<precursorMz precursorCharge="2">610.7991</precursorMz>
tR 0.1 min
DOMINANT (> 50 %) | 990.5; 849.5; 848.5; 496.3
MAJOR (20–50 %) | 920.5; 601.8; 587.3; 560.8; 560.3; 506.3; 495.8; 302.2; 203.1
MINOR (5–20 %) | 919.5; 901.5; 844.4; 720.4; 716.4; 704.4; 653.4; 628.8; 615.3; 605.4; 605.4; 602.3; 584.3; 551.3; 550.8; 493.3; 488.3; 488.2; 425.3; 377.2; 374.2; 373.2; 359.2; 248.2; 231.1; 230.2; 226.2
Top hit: TEAAN(+0.98)KVEETK, probability 90%
Modified residues: deamidation on N5 | Formula: C50H85N13O22 | Mass error: -7.8 ppm | Share of listed intensity explained: 50% | Source protein: Protein ZEO1 (ZEO1, Q08245) | Observed mass: 1219.584 Da
Ions assigned: a2 at 203.1 | y2-18 at 230.2 | y2 at 248.2 | b3 at 302.2 | y3-18 at 359.2 | b4 at 373.2 | y3 at 377.2 | b5 at 488.2 | y9^2+ at 495.8 | y4 at 506.3 | y10^2+ at 560.3 | y5-18 at 587.3 | precursor-18^2+ at 601.8 | y5 at 605.4 | y6-17 at 716.4 | b8 at 844.4 | y7 at 848.5 | y8-18 at 901.5 | y8 at 919.5 | y9 at 990.5

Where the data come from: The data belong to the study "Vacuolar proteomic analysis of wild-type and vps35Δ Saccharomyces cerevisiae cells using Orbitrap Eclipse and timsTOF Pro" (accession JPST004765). organism=Saccharomyces cerevisiae. Label-free proteomics of vacuoles isolated from wild-type and vps35Δ (retromer-deficient) Saccharomyces cerevisiae BY4741 cells harvested at stationary phase. The aim is to identify retromer cargoes that accumulate on vacuoles when retromer fails and that promote vacuolar membrane curvature linked to lipid droplet degradation. The sample: strain: BY4741; material: isolated vacuoles; genotype: vps35 deletion; time: stationary phase. Proteolysis: trypsin. The fragment scans are low resolution (about ±0.5 m/z).